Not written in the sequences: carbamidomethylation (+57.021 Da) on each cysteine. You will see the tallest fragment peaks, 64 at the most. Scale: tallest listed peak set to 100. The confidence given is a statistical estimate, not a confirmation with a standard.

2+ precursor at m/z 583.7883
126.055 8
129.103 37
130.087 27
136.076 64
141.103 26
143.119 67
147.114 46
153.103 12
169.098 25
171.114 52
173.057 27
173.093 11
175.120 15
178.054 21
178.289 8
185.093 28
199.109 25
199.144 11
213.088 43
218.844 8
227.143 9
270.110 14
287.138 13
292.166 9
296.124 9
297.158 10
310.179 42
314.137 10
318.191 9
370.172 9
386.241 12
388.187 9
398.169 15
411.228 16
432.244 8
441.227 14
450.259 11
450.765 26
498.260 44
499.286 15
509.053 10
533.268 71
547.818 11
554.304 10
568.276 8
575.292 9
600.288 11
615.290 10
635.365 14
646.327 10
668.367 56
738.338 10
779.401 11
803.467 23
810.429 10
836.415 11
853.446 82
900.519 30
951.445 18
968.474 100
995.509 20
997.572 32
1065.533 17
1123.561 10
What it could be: {"TPDGQGLSTYK": "99%"}
Mods: none
Elemental formula: C50H79N13O19
Bond coverage: 8 of 10
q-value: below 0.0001
From protein: Proteasome adapter and scaffold protein ECM29 (ECPAS, Q5VYK3)
Matched peaks: y1-H2O+ (129.10); y1-NH3+ (130.09); imm(Y) (136.08); y1+ (147.11); a2+ (171.11); DG internal (173.06); PD-CO internal (185.09); b2+ (199.11); PD internal (213.09); PDG internal (270.11); y2-H2O+ (292.17); b3-H2O+ (296.12); y2+ (310.18); b3+ (314.14); PDGQ internal (398.17); y3+ (411.23); y4+ (498.26); y10++ (533.27); PDGQGL internal (568.28); y6+ (668.37); y7-NH3+ (779.40); y8-NH3+ (836.42); y8+ (853.45); y9-NH3+ (951.45); y9+ (968.47); y10+ (1065.53)

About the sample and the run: Organism: Homo sapiens. The sample: strain: OSU-CLL; material: cells; treatment: alkyne-tagged analog 19; time: 2 h; extract: click-chemistry biotin azide streptavidin pull-down, tryptic digest. Peptides were generated by digestion with trypsin. Acquired on Orbitrap Fusion Lumos with HCD.